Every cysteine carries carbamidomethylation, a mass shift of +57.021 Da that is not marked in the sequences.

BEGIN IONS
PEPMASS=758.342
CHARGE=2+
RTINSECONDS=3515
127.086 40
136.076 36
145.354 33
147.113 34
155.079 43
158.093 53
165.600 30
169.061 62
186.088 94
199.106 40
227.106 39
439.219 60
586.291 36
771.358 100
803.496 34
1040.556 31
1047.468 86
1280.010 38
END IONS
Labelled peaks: 147.113: y1 +K | 439.219: y3 +YE | 586.291: y4 +F | 771.358: y6 +GQ | 1047.468: y8 +FE | 186.088: b2 +NA | 169.061: b2-NH3 | 158.093: a2 | 136.076: imm Y
Peptide call: NAGPEFEGQFYEK, probability 0.99
Mods: none
Theoretical neutral mass: 1514.6678 Da
Protein: Isoleucine--tRNA ligase (ileS, Q04JB0)

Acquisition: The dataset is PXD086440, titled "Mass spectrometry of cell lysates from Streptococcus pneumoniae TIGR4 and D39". Species in the dataset: Streptococcus pneumoniae TIGR4 and Streptococcus pneumoniae D39. Experimental condition: strain: D39; genotype: wild type; material: cell lysate; extract: size-exclusion fractions 4-5, >10 kDa, SDS-PAGE band. The digest was prepared with trypsin. Acquisition instrument: Q Exactive HF.